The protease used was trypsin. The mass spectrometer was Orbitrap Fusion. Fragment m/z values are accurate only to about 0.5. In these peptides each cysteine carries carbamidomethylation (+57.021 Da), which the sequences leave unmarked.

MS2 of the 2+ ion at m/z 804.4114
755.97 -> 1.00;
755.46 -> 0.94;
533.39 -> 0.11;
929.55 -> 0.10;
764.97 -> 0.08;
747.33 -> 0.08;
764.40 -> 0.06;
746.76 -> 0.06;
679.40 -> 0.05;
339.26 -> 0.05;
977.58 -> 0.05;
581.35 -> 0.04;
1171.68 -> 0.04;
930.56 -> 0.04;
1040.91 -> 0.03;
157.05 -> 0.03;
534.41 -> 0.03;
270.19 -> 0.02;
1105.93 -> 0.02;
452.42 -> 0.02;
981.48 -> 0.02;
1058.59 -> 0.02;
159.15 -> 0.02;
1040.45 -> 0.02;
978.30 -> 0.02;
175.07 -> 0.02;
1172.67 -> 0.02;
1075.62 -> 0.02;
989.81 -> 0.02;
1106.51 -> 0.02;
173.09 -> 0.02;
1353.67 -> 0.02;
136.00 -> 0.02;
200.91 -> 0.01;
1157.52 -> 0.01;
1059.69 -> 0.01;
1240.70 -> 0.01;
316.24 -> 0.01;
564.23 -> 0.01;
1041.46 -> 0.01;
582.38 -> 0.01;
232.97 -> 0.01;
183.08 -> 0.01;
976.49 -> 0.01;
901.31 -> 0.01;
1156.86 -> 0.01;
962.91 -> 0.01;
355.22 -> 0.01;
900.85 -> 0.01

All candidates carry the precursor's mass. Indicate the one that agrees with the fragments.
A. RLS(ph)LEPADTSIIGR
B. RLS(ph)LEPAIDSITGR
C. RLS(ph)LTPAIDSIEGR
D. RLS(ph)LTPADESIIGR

The answer is B.

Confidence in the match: confident, 98%
Fragment ions:
157.05  y1-H2O
270.19  b2
339.26  b3-H3PO4
452.42  b4-H3PO4
533.39  y5
534.41  y5 isotope
581.35  b5-H3PO4
582.38  b5-H3PO4 isotope
679.40  b5
755.46  prec-H3PO4++
929.55  y9
930.56  y9 isotope
977.58  b9-H3PO4
1040.45  y10-H2O
1171.68  y11
1172.67  y11 isotope
1240.70  y12-H3PO4